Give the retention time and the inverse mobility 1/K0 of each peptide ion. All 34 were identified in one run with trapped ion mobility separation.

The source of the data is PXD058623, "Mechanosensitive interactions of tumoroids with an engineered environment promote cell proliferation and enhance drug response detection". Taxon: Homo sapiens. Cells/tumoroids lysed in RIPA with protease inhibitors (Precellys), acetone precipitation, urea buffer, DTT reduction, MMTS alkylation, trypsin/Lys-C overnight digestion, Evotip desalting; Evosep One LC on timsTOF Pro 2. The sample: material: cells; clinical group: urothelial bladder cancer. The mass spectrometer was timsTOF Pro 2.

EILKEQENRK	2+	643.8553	6.2	0.888
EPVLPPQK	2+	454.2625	12.2	0.826
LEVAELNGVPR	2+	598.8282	25.7	0.882
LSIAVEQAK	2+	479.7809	26.0	0.808
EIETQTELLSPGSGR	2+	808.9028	22.6	1.015
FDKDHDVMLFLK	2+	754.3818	29.5	1.005
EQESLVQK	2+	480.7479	8.8	0.798
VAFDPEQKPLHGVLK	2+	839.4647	20.6	1.103
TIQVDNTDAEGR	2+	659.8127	10.8	0.900
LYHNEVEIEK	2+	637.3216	12.0	0.919
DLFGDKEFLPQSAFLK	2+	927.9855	37.9	1.131
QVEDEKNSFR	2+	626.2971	7.6	0.892
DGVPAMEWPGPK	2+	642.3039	30.7	0.908
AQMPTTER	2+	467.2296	8.0	0.777
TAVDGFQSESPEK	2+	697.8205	14.3	0.925
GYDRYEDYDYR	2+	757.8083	14.5	0.985
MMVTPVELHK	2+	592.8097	20.2	0.897
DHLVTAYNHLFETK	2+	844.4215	25.5	1.085
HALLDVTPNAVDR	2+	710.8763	21.7	1.017
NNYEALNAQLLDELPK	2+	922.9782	36.3	1.105
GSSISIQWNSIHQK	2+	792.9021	22.6	1.061
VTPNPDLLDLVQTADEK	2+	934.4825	36.7	1.106
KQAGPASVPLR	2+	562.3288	10.8	0.838
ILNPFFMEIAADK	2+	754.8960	41.3	0.984
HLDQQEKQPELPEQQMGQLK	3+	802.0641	17.5	0.901
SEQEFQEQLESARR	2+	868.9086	17.3	1.043
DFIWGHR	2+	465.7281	23.5	0.774
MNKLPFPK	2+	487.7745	18.4	0.793
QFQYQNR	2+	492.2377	9.9	0.806
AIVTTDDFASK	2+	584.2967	18.9	0.878
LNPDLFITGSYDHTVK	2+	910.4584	30.8	1.157
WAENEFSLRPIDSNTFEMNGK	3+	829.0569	32.8	0.913
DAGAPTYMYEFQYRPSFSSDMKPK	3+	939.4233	30.7	1.018
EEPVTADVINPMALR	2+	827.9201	33.5	1.026